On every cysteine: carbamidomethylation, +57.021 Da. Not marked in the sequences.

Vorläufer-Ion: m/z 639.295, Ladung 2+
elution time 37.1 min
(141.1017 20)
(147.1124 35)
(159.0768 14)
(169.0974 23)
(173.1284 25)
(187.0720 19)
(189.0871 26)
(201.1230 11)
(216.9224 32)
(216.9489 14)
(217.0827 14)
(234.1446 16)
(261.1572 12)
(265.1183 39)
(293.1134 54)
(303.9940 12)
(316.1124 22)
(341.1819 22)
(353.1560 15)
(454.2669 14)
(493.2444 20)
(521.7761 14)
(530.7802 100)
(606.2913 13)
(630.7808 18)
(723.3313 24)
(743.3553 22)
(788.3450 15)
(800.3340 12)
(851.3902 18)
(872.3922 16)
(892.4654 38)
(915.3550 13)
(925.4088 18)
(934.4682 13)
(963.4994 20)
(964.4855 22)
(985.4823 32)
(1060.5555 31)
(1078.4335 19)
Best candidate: YEIEHCLAN(deam)K (75%)
Matched peaks: 147.11 -> y1; 606.29 -> y5; 743.36 -> y6; 872.39 -> y7; 985.48 -> y8; 493.24 -> y8^2; 293.11 -> b2; 265.12 -> a2; 630.78 -> parent-NH3^2

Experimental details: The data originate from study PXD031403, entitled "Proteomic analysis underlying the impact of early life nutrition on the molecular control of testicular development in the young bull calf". The sample is from Bos taurus. Sample details: material: testes parenchyma. Peptides were generated by digestion with trypsin. Mass spectrometer: Q Exactive. Fragmentation method: HCD.